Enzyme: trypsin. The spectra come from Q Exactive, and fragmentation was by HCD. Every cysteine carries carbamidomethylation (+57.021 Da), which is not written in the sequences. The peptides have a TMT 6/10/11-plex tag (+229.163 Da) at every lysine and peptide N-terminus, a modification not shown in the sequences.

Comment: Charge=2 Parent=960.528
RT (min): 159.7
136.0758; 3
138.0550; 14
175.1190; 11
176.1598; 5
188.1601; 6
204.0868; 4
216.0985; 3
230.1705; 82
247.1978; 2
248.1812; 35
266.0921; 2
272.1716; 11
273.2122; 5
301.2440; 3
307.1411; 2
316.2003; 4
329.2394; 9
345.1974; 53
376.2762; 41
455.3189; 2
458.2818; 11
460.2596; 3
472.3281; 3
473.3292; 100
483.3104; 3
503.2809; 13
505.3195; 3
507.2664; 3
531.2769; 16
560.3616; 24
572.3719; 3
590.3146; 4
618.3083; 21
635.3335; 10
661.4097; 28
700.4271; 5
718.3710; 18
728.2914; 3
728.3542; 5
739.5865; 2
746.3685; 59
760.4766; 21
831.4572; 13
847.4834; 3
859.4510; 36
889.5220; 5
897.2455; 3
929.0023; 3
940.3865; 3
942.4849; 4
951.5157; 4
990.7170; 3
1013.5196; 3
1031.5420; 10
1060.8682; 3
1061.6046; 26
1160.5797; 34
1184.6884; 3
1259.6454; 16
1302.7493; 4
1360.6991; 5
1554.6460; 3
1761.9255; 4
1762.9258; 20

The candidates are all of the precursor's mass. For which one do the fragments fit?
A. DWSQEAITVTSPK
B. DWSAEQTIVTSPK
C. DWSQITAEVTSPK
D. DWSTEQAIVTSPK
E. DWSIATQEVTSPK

Candidate C, DWSQITAEVTSPK. Matches among the b and y ions: 13 for A, 12 for B, 17 for C, 12 for D and 14 for E.

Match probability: 0.99
Explained peaks: 216.0985 int(SQ) | 230.1705 cleaved tag | 345.1974 b1 | 376.2762 y1 | 455.3189 y2-H2O | 473.3292 y2 | 503.2809 a2 | 531.2769 b2 | 560.3616 y3 | 590.3146 a3 | 618.3083 b3 | 661.4097 y4 | 718.3710 a4 | 728.3542 b4-H2O | 746.3685 b4 | 760.4766 y5 | 831.4572 a5 | 859.4510 b5 | 889.5220 y6 | 942.4849 b6-H2O | 951.5157 parent-H2O^2 | 1013.5196 b7-H2O | 1031.5420 b7 | 1061.6046 y8 | 1160.5797 b8 | 1259.6454 b9 | 1302.7493 y10 | 1360.6991 b10